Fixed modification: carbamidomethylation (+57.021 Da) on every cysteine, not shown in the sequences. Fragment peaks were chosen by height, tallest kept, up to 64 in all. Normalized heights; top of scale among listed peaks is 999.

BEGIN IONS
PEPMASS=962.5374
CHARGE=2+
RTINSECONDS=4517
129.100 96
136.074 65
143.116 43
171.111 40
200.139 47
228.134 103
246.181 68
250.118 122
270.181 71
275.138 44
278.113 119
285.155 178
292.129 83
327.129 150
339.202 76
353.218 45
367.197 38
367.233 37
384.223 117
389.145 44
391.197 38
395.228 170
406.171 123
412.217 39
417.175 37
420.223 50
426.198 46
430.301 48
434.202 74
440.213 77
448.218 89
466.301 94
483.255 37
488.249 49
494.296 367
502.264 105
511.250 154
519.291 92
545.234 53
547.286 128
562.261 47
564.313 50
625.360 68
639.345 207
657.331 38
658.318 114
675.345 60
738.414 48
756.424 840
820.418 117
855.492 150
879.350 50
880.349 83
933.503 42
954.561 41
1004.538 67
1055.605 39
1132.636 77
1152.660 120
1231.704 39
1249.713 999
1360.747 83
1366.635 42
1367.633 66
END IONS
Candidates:
  VGINYQPPTVVPGGDLAKV | 99%
PTMs: none
Formula: C88H142N22O26
Calculated mass: 1923.0466 Da
Precursor error: +7.1 ppm
Matched intensity: 76%
Neutral mass: 1923.060 Da
Marked peaks: 129.100 is a2 | 136.074 is imm(Y) | 143.116 is internal-GI-28 | 171.111 is internal-GI | 200.139 is internal-AK | 228.134 is internal-IN | 246.181 is y2 | 250.118 is internal-NY-28 | 270.181 is b3 | 278.113 is internal-NY | 285.155 is internal-GIN | 292.129 is internal-YQ | 327.129 is internal-PGGD | 353.218 is internal-VVPG | 367.197 is b4-17 | 384.223 is b4 | 391.197 is internal-INY | 395.228 is internal-PPTV | 406.171 is internal-NYQ | 430.301 is y4 | 440.213 is internal-PGGDL | 448.218 is internal-GINY | 494.296 is internal-PPTVV | 511.250 is internal-PGGDLA | 519.291 is a5 | 547.286 is b5 | 625.360 is y13^2 | 657.331 is b6-18 | 658.318 is b6-17 | 675.345 is b6 | 738.414 is y8-18 | 756.424 is y8 | 855.492 is y9 | 954.561 is y10 | 1055.605 is y11 | 1152.660 is y12 | 1231.704 is y13-18 | 1249.713 is y13 | 1360.747 is y14-17

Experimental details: Sample source (organism): Homo sapiens. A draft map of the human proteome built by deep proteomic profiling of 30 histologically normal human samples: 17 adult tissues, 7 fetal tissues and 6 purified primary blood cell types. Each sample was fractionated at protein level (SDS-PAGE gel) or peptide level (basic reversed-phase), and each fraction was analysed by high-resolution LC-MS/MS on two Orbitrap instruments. Sample details: clinical group: histologically normal; time: fetal; material: liver; extract: basic reversed-phase peptide fractionation; method: basic reversed-phase fractionation, LTQ Orbitrap Elite; fraction: 31. The technique used to fragment the peptides was HCD.